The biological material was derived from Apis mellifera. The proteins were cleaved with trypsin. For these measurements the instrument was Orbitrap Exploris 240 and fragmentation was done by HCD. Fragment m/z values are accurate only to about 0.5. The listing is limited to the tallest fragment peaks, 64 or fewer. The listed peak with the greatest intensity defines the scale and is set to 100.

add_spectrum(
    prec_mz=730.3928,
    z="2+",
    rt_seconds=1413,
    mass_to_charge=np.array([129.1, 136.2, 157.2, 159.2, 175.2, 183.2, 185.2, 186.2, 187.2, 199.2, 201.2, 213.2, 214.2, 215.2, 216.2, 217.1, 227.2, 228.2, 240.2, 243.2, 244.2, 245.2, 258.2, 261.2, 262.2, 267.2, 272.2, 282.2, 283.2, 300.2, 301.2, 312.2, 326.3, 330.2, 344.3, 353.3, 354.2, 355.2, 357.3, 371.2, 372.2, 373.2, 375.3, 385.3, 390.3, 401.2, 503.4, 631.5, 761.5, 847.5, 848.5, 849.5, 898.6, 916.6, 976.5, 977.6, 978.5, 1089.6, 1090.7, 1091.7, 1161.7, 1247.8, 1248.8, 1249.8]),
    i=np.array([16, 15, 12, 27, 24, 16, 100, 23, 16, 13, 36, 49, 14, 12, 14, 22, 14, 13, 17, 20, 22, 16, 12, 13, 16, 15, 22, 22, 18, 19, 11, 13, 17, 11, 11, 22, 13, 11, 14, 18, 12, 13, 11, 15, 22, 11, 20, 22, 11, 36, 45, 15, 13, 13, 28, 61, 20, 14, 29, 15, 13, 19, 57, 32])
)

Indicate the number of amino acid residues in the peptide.
Number of residues: 14.

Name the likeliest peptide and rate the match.
LVSALESEQLGASR
Reliability: 99%
Next best: nothing close

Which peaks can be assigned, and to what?
  185.2 a2
  213.2 b2
  847.5 y8
  976.5 y9
  175.2 y1
  282.2 b3-H2O
  272.2 a3
  390.3 y4
  353.3 b4-H2O
  244.2 y2-H2O
  631.5 y6
  503.4 y5
  300.2 b3
  1247.8 y12
  371.2 b4
  262.2 y2
  1089.6 y10
  157.2 y1-H2O

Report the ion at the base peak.
The ion a2 gives the peak at m/z 185.2; it corresponds to the first 2 residues (LV), charge 1+, minus CO.

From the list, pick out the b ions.
b2, b3 and b4.